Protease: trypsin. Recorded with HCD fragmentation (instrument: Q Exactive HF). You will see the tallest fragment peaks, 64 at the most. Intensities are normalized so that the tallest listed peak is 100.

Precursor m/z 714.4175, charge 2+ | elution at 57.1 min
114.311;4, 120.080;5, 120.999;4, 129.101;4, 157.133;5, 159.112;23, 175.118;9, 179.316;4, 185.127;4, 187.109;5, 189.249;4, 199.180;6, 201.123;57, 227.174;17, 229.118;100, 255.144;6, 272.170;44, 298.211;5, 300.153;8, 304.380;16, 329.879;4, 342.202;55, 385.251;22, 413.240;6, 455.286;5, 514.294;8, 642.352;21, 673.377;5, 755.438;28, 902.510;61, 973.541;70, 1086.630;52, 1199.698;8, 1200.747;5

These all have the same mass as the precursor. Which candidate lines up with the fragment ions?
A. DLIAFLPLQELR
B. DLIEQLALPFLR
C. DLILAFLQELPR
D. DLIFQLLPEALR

Final answer: C, DLILAFLQELPR.

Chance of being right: 0.99
Peak labels:
b2	229.118
y8	973.541
y7	902.510
a2	201.123
b3	342.202
y9	1086.630
y2	272.170
y6	755.438
y3	385.251
y5	642.352
internal-LI	227.174
y1	175.118
y10	1199.698
y4	514.294
internal-LI-28	199.180
y2-17	255.144
immonium F	120.080
b4	455.286
internal-LA-28	157.133
internal-ILA	298.211
b6	673.377
internal-LA	185.127